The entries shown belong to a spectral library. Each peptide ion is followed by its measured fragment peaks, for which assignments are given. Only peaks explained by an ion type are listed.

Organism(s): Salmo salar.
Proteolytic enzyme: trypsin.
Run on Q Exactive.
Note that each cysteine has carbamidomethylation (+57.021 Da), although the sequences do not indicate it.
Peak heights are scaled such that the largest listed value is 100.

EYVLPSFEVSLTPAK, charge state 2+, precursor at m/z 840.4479
> m/z 157.097 i 3 ann PS-28 internal
> m/z 185.092 i 4 ann PS internal
> m/z 213.160 i 2 ann VL internal
> m/z 265.118 i 59 ann a(2)
> m/z 275.102 i 18 ann b(2)-18
> m/z 293.113 i 100 ann b(2)
> m/z 315.202 i 26 ann y(3)
> m/z 374.170 i 18 ann b(3)-18
> m/z 392.181 i 36 ann b(3)
> m/z 416.249 i 14 ann y(4)
> m/z 461.202 i 27 ann PSFE internal
> m/z 529.335 i 4 ann y(5)
> m/z 560.271 i 17 ann PSFEV internal
> m/z 588.313 i 7 ann y(11)^2+
> m/z 616.367 i 14 ann y(6)
> m/z 647.302 i 5 ann PSFEVS internal
> m/z 715.439 i 8 ann y(7)
> m/z 1078.576 i 9 ann y(10)
> m/z 1157.621 i 5 ann y(11)-18
> m/z 1175.628 i 67 ann y(11)
> m/z 1288.714 i 9 ann y(12)
> m/z 1387.787 i 1 ann y(13)
> m/z 1388.790 i 2 ann y(13) iso1
Conf.: secure, 99%

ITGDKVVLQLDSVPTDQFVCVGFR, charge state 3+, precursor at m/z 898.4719
> m/z 175.119 i 11 ann y(1)
> m/z 187.144 i 10 ann a(2)
> m/z 215.139 i 10 ann b(2)
> m/z 242.150 i 8 ann LQ internal
> m/z 296.122 i 6 ann PTD-18 internal
> m/z 314.134 i 7 ann PTD internal
> m/z 379.208 i 12 ann y(3)
> m/z 442.190 i 7 ann PTDQ internal
> m/z 478.279 i 10 ann y(4)
> m/z 614.350 i 11 ann b(6)
> m/z 638.305 i 21 ann y(5)
> m/z 663.316 i 20 ann y(11)^2+
> m/z 713.419 i 21 ann b(7)
> m/z 737.374 i 22 ann y(6)
> m/z 826.507 i 15 ann b(8)
> m/z 884.443 i 18 ann y(7)
> m/z 954.562 i 21 ann b(9)
> m/z 995.476 i 6 ann y(8)-17
> m/z 1012.502 i 22 ann y(8)
> m/z 1127.529 i 17 ann y(9)
> m/z 1228.568 i 10 ann y(10)
> m/z 1251.701 i 8 ann b(12)-18
> m/z 1325.632 i 100 ann y(11)
Conf.: secure, 99%

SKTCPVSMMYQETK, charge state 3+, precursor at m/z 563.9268
> m/z 248.160 i 38 ann y(2)
> m/z 284.163 i 19 ann PVS internal
> m/z 359.192 i 37 ann y(3)-18
> m/z 377.203 i 23 ann y(3)
> m/z 380.685 i 11 ann b(7)^2+
> m/z 421.170 i 13 ann YQE internal
> m/z 459.201 i 19 ann b(4)-18
> m/z 477.212 i 59 ann b(4)
> m/z 487.248 i 15 ann y(4)-18
> m/z 488.237 i 32 ann y(4)-17
> m/z 505.263 i 32 ann y(4)
> m/z 574.264 i 13 ann b(5)
> m/z 668.324 i 100 ann y(5)
> m/z 742.357 i 15 ann b(7)-18
> m/z 760.367 i 17 ann b(7)
> m/z 891.404 i 12 ann b(8)
> m/z 930.402 i 21 ann y(7)
> m/z 1017.437 i 51 ann y(8)
Conf.: secure, 99%

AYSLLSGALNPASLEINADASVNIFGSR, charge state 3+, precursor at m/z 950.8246
> m/z 201.123 i 24 ann SL internal
> m/z 207.112 i 17 ann a(2)
> m/z 228.134 i 18 ann LN internal
> m/z 235.107 i 22 ann b(2)
> m/z 304.129 i 49 ann b(3)-18
> m/z 319.172 i 37 ann y(3)
> m/z 322.140 i 41 ann b(3)
> m/z 417.212 i 25 ann b(4)-18
> m/z 466.241 i 62 ann y(4)
> m/z 498.256 i 29 ann PASLE internal
> m/z 611.342 i 16 ann PASLEI internal
> m/z 693.367 i 63 ann y(6)
> m/z 745.393 i 17 ann b(8)-18
> m/z 763.398 i 16 ann b(8)
> m/z 792.439 i 40 ann y(7)
> m/z 879.470 i 78 ann y(8)
> m/z 990.525 i 23 ann b(10)
> m/z 1065.532 i 100 ann y(10)
> m/z 1136.571 i 60 ann y(11)
> m/z 1233.590 i 23 ann y(12)-17
> m/z 1250.611 i 96 ann y(12)
> m/z 1363.692 i 42 ann y(13)
> m/z 1492.742 i 26 ann y(14)
Conf.: secure, 99%

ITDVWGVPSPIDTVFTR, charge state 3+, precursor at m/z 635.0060
> m/z 159.091 i 59 ann W immonium
> m/z 175.119 i 23 ann y(1)
> m/z 187.144 i 21 ann a(2)
> m/z 197.128 i 21 ann b(2)-18
> m/z 312.154 i 12 ann b(3)-18
> m/z 316.151 i 9 ann TDV internal
> m/z 326.170 i 26 ann PID internal
> m/z 330.165 i 27 ann b(3)
> m/z 423.234 i 28 ann y(3)
> m/z 474.761 i 44 ann y(8)^2+
> m/z 623.353 i 64 ann y(5)
> m/z 738.376 i 100 ann y(6)
> m/z 771.406 i 21 ann b(7)
> m/z 851.463 i 34 ann y(7)
> m/z 948.522 i 51 ann y(8)
> m/z 1132.595 i 40 ann y(10)
Conf.: secure, 99%